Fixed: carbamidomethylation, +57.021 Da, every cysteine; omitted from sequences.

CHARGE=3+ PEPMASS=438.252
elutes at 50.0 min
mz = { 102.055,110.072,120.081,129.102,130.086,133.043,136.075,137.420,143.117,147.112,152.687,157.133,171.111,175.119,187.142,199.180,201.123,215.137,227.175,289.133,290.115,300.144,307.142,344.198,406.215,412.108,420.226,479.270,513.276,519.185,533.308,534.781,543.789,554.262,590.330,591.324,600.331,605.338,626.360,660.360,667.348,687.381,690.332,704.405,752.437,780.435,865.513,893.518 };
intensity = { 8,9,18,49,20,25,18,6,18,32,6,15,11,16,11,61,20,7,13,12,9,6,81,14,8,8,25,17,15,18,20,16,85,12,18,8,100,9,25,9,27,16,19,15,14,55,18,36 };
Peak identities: y1 +K = 147.112, y2 +C = 307.142, y3 +L = 420.226, y4 +L = 533.308, y5 +G = 590.330, y6 +P = 687.381, y6++ = 344.198, y8++ +RN = 479.270, y9++ +E = 543.789, y10++ +L = 600.331, b2 +IL = 227.175, b5 +ERN = 626.360, b7 +PG = 780.435, b8 +L = 893.518, y1-H2O = 129.102, y1-NH3 = 130.086, y2-H2O = 289.133, y2-NH3 = 290.115, y9-H2O++ = 534.781, y10-H2O++ = 591.324, a2 = 199.180, a7 = 752.437, internal GL-CO = 143.117, internal GL = 171.111, internal LERN = 513.276, immonium E = 102.055, immonium C(cam) = 133.043
Match: ILERNPGLLCK
Conf.: 99%
Modified residues: only the fixed ones
Explained intensity: 74%
Bonds covered: 9 of 10
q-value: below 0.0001
Measured neutral mass: 1311.734 Da

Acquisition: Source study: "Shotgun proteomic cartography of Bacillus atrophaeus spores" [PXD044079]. This sample is of Bacillus atrophaeus ATCC 9372 origin. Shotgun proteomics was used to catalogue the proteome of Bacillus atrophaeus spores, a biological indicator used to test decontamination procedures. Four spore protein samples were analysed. The sample: strain: ATCC 9372; material: spores; extract: SDS-PAGE single band, trypsin digest. The protease used was trypsin. Data were collected on Q Exactive HF.